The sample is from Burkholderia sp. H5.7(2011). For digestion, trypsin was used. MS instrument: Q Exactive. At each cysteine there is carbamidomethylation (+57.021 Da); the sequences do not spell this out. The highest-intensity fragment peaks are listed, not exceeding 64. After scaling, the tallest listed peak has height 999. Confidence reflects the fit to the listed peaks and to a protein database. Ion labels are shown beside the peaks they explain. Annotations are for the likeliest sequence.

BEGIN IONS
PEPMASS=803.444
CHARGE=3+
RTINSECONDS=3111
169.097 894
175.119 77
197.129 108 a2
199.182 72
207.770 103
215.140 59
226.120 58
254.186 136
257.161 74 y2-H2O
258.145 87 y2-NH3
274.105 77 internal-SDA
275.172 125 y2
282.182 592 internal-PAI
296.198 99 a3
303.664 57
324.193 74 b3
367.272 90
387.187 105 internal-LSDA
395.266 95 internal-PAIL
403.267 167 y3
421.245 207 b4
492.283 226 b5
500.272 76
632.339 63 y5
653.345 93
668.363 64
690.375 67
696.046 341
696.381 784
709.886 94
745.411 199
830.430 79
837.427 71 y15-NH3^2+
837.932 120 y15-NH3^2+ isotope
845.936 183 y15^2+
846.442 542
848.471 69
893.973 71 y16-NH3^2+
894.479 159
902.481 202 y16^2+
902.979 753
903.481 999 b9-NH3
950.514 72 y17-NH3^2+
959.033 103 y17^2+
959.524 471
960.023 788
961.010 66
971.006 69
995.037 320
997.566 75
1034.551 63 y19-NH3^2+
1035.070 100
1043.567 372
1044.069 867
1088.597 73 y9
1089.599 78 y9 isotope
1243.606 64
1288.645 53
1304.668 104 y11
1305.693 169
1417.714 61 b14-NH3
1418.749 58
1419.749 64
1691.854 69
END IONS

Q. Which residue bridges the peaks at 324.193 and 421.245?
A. The residue matching the gap of 97.052 is proline (P), residue mass 97.053.

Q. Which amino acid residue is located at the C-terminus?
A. Lysine, i.e. K.

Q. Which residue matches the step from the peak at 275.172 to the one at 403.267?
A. The spacing of 128.095 matches lysine (K), whose residue mass is 128.095.

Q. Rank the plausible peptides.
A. [Gln->pyro-Glu]-QLVPAILSDALSENKTLNDKQK - almost certain